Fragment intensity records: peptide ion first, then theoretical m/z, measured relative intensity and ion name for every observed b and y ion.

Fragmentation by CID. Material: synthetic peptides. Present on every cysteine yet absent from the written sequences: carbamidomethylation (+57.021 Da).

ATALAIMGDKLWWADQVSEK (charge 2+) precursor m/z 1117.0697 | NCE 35
357.213 1 b4
363.187 5 y3
428.250 5 b5
462.256 4 y4
541.334 6 b6
543.305 3 b11²⁺
590.314 11 y5
631.314 2 y10²⁺
636.344 2 b12²⁺
672.375 5 b7
695.362 3 y11²⁺
705.341 9 y6
729.384 6 b13²⁺
729.396 6 b8
764.903 4 b14²⁺
776.378 15 y7
781.386 5 y13²⁺
822.416 3 b15²⁺
844.423 9 b9
846.906 5 y14²⁺
886.445 7 b16²⁺
903.448 8 y15²⁺
935.980 6 b17²⁺
938.967 6 y16²⁺
962.458 25 y8
972.518 9 b10
979.496 7 b18²⁺
995.509 11 y17²⁺
1031.027 9 y18²⁺
1044.017 11 b19²⁺
1081.551 9 y19²⁺
1085.602 100 b11
1148.537 22 y9
1261.621 16 y10
1271.682 19 b12
1389.716 18 y11
1457.761 8 b13
1504.743 6 y12
1528.798 5 b14
1561.765 24 y13
1643.825 15 b15
1692.805 20 y14
1771.884 2 b16
1805.889 4 y15
1870.952 6 b17
1876.926 3 y16
1957.984 1 b18
1990.010 1 y17

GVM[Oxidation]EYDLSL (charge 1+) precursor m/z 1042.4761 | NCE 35
433.175 2 b4
447.245 1 y4
596.238 7 b5
610.308 2 y5
711.265 9 b6
739.351 1 y6
824.349 100 b7
886.386 6 y7
911.382 70 b8

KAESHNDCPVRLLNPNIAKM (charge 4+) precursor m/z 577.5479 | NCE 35
175.099 1 y3²⁺
185.096 1 b5³⁺
200.139 6 b2
223.110 1 b6³⁺
261.452 2 b7³⁺
277.140 6 b5²⁺
278.153 10 y2
329.182 4 b3
334.162 9 b6²⁺
337.189 23 y6²⁺
347.147 2 b9³⁺
349.190 7 y3
380.170 1 b10³⁺
391.675 19 b7²⁺
394.210 4 y7²⁺
416.214 2 b4
423.588 3 y11³⁺
432.203 4 b11³⁺
462.274 12 y4
469.898 5 b12³⁺
471.690 28 b8²⁺
507.294 10 y9²⁺
507.593 10 b13³⁺
509.283 7 y13³⁺
545.607 62 b14³⁺
547.625 6 y14³⁺
553.273 17 b5
569.751 5 b10²⁺
577.958 1 b15³⁺
585.345 4 y10²⁺
585.640 4 y15³⁺
631.326 7 y16³⁺
653.667 49 b17³⁺
660.336 27 y17³⁺
667.316 3 b6
673.370 19 y6
677.346 19 b18³⁺
683.405 100 y12²⁺
703.351 21 y18³⁺
704.344 10 b12²⁺
720.044 2 b19³⁺
727.030 45 y19³⁺
760.886 10 b13²⁺
763.421 48 y13²⁺
782.343 37 b7
787.413 7 y7
817.907 83 b14²⁺
820.934 26 y14²⁺
866.433 2 b15²⁺
877.956 11 y15²⁺
900.497 1 y8
923.455 65 b16²⁺
942.373 4 b8
946.485 1 y16²⁺
979.997 16 b17²⁺
1013.581 1 y9
1015.515 23 b18²⁺
1054.522 1 y18²⁺
1079.563 1 b19²⁺
1138.495 1 b10
1365.803 1 y12
1407.680 1 b12
1520.764 1 b13

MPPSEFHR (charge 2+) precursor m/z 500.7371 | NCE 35
175.119 11 y1
229.101 11 b2
312.178 3 y2
326.153 5 b3
338.164 2 y5²⁺
386.690 53 y6²⁺
413.185 13 b4
435.217 57 y7²⁺
459.246 10 y3
542.228 3 b5
588.289 14 y4
675.321 7 y5
689.296 3 b6
772.374 100 y6
826.355 9 b7
869.426 14 y7

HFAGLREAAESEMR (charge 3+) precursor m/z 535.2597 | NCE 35
175.119 3 y1
207.100 1 b4²⁺
218.105 1 y3²⁺
285.135 20 b2
306.159 24 y2
326.142 1 y5²⁺
341.693 2 b6²⁺
356.172 1 b3
397.179 1 y7²⁺
406.214 2 b7²⁺
435.202 2 y3
441.733 2 b8²⁺
477.251 3 b9²⁺
522.234 6 y4
526.277 22 b5
539.751 1 y9²⁺
541.773 3 b10²⁺
585.289 4 b11²⁺
624.804 18 y11²⁺
649.810 32 b12²⁺
651.277 6 y5
660.322 100 y12²⁺
682.378 1 b6
722.314 2 y6
733.856 84 y13²⁺
793.351 2 y7
811.421 1 b7
882.458 1 b8
922.393 1 y8
953.495 1 b9
1078.495 1 y9
1082.538 1 b10